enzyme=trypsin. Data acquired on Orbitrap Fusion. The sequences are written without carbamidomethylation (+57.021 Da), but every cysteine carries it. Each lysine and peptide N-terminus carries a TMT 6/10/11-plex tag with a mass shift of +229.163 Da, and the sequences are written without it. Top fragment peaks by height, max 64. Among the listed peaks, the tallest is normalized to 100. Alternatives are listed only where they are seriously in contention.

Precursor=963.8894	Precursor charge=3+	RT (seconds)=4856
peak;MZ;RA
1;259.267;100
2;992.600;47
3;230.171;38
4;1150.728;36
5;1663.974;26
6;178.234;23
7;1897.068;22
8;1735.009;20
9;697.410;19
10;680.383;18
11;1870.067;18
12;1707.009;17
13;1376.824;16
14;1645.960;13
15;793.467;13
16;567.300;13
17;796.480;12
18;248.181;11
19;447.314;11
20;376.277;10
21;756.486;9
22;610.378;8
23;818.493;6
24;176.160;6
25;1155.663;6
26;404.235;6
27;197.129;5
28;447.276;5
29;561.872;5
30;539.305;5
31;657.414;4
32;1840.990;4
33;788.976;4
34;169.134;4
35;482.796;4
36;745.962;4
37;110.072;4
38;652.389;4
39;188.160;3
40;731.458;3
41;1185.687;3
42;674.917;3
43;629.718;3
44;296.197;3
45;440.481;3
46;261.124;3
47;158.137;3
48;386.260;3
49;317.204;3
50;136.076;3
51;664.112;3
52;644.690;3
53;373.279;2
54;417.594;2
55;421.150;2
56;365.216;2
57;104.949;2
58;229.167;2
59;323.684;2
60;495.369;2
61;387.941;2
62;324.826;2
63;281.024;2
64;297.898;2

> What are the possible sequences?
SSYLIKPELSSAYPVVSYAK (0.99)

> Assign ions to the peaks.
y1 (376.28); y2 (447.31); y3 (610.38); y4 (697.41); y5 (796.48); y7 (992.60); y8 (1155.66); b1 (317.20); b2 (404.24); b3 (567.30); b4 (680.38); b5 (793.47); b6 (1150.73); b8 (1376.82); b10 2+ (788.98); b11 (1663.97); b12 (1735.01); b11-H2O (1645.96); a3 (539.31); a4 (652.39); a12 (1707.01); internal-PV-CO (169.13); internal-PV (197.13); internal-YP (261.12); internal-PVV (296.20); Y immonium (136.08); cleaved tag (230.17)

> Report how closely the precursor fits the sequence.
-1.5 ppm, based on a calculated m/z of 963.8909.

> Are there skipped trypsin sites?
Zero.